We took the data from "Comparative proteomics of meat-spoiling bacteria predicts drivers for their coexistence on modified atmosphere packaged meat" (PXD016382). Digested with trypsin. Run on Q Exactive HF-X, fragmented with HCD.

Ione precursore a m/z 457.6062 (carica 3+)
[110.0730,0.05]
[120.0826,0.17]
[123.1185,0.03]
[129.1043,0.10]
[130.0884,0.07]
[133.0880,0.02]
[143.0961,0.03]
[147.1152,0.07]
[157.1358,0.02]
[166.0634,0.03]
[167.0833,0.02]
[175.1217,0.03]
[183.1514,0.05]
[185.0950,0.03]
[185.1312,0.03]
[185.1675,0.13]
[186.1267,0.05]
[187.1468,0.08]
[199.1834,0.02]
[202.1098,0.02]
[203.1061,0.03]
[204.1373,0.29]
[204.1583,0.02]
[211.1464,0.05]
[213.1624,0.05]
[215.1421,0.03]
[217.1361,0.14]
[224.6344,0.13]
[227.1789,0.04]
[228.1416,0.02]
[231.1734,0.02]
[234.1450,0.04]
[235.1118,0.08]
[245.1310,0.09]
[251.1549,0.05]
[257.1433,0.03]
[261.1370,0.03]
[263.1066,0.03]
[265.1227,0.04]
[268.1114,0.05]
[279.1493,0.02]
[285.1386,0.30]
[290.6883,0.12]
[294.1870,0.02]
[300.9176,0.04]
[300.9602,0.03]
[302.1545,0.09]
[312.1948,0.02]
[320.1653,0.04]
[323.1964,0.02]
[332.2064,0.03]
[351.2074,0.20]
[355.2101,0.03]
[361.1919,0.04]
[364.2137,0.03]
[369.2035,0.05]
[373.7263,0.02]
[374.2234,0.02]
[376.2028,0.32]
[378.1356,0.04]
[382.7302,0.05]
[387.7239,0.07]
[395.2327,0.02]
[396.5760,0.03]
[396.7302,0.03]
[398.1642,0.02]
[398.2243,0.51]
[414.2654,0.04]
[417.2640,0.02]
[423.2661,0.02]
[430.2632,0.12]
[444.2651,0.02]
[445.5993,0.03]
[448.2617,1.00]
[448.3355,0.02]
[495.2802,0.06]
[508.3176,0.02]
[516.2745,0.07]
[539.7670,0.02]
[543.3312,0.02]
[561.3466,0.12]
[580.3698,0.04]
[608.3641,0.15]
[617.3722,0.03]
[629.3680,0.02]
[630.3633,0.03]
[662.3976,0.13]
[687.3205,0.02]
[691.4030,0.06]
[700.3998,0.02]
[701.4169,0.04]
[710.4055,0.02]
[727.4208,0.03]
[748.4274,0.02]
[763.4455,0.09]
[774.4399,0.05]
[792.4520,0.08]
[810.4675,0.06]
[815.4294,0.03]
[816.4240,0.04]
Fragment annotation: 147.1152 y1; 204.1373 y2; 351.2074 y3; 448.2617 y4; 224.6344 y4^2; 561.3466 y5; 662.3976 y6; 763.4455 y7; 285.1386 b2; 398.2243 b3; 495.2802 b4; 608.3641 b5; 355.2101 b6^2; 810.4675 b7; 129.1043 y1-H2O; 130.0884 y1-NH3; 186.1267 y2-H2O; 691.4030 b6-H2O; 792.4520 b7-H2O; 396.7302 b7-H2O^2; 257.1433 a2; 580.3698 a5; 183.1514 internal LP-CO; 185.0950 internal TT-H2O; 187.1468 internal IT-CO; 203.1061 internal TT; 211.1464 internal LP; 215.1421 internal IT; 217.1361 internal PF-CO; 245.1310 internal PF; 251.1549 internal HL; 294.1870 internal PIT-H2O; 302.1545 internal PFG; 312.1948 internal PIT; 110.0730 H immonium; 120.0826 F immonium
Candidates, best first:
  FHLPITTLPFGK (very high, 99%)
Molecular formula: C68H103N15O15
Calculated mass: 1369.7758 Da
Matched intensity: 64%
Bonds covered: 10 of 11
Measured neutral mass: 1369.797 Da
Residues whose order the peaks leave open: F1-H2